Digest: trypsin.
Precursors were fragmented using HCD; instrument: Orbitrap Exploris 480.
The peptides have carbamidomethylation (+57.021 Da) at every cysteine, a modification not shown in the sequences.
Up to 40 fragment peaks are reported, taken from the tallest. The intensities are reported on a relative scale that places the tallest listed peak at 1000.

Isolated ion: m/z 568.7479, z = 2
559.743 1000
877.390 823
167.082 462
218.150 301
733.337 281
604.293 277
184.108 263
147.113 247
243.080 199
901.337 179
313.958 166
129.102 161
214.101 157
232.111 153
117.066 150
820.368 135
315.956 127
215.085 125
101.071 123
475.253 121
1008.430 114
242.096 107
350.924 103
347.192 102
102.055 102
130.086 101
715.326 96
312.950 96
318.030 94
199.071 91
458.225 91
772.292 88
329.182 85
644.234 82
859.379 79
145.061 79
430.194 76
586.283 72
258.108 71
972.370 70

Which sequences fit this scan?
  QMGSEEQEAK, 0.99

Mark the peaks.
a1 101.071, immonium E 102.055, internal-GS-CO 117.066, y1-H2O 129.102, y1-NH3 130.086, internal-GS 145.061, y1 147.113, y2 218.150, a2 232.111, b2-H2O 242.096, b2-NH3 243.080, internal-EQ 258.108, y3-H2O 329.182, y3 347.192, y8-H2O++ 430.194, y4-NH3 458.225, y4 475.253, precursor-H2O++ 559.743, y5-H2O 586.283, y5 604.293, b6-H2O 644.234, y6-H2O 715.326, y6 733.337, b7-H2O 772.292, y7 820.368, y8-H2O 859.379, y8 877.390, b8-H2O 901.337, b9-H2O 972.370, y9 1008.430

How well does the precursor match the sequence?
Calc. m/z 568.7481, error -0.3 ppm.

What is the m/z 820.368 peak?
m/z 820.368 is y7: the last 7 residues (SEEQEAK), charge 1+.